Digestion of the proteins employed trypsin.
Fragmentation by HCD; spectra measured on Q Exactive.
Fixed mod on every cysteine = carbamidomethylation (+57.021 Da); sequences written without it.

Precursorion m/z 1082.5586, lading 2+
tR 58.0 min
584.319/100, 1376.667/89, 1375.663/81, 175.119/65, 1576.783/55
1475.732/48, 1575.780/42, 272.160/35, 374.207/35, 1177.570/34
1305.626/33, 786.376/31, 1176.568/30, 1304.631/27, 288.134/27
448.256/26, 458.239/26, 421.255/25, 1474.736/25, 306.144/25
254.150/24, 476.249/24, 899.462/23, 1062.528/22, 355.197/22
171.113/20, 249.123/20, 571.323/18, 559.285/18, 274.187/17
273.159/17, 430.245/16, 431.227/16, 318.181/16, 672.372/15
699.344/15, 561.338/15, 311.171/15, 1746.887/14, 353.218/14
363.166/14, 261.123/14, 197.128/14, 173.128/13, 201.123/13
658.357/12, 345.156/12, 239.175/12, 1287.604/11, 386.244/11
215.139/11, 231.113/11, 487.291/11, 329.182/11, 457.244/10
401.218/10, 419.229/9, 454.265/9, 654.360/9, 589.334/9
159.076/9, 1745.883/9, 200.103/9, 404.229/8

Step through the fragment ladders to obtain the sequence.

From precursor m/z 1082.5586 and charge 2+, the neutral mass comes to 2163.103 Da.

y series, read from the C-terminus, beginning at water plus a proton (19.018):
y1 175.119: +156.101 = R
y2 274.187: +99.068 = V
y3 421.255: +147.068 = F
y4 584.319: +163.064 = Y
y5 699.344: +115.025 = D
y6 786.376: +87.032 = S
y7 899.462: +113.086 = L/I
y8 1062.528: +163.066 = Y
y9 1176.568: +114.040 = N
y10 1304.631: +128.063 = Q
y11 1375.663: +71.032 = A
y12 1474.736: +99.073 = V
y13 1575.780: +101.044 = T
y15 1745.883: +170.103 = perhaps A + V, or G + L/I (order unknown)
Last y -> MH+ (whole peptide): 418.23 = a stretch that the mass alone does not identify

b series from the N-terminal end, starting value H+ (1.007):
b2 171.113: +170.106 = perhaps A + V, or G + L/I (order unknown)
b3 318.181: +147.068 = F
b4 419.229: +101.048 = T
b5 476.249: +57.020 = G
b6 589.334: +113.085 = L/I

Sequence with mass gaps: [gap 170.106]FTGLTVAQNYLSDYFVR. L stands for leucine or isoleucine, which have the same mass.

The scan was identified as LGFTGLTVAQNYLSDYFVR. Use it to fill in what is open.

Gap 170.106 -> LG (170.106)
The whole peptide comes to 2163.100 Da, against 2163.103 measured.

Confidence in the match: confident
Fragment assignments: [(159.076, "int TG"), (171.113, "b2"), (173.128, "int TV-CO"), (175.119, "y1"), (197.128, "int LT-H2O"), (200.103, "int AQ"), (201.123, "int TV"), (215.139, "int LT"), (231.113, "int FT-H2O"), (249.123, "int FT"), (254.150, "int TGL-H2O"), (272.160, "int TGL"), (274.187, "y2"), (288.134, "int GFT-H2O"), (306.144, "int GFT"), (318.181, "b3"), (363.166, "int GFTG"), (401.218, "b4-H2O"), (404.229, "y3-NH3"), (419.229, "b4"), (421.255, "y3"), (448.256, "a5"), (458.239, "b5-H2O"), (476.249, "b5"), (561.338, "a6"), (571.323, "b6-H2O"), (584.319, "y4"), (589.334, "b6"), (672.372, "b7-H2O"), (699.344, "y5"), (786.376, "y6"), (899.462, "y7"), (1062.528, "y8"), (1176.568, "y9"), (1177.570, "y9 M+1"), (1287.604, "y10-NH3"), (1304.631, "y10"), (1305.626, "y10 M+1"), (1375.663, "y11"), (1376.667, "y11 M+1"), (1474.736, "y12"), (1575.780, "y13"), (1576.783, "y13 M+1"), (1745.883, "y15"), (1746.887, "y15 M+1")]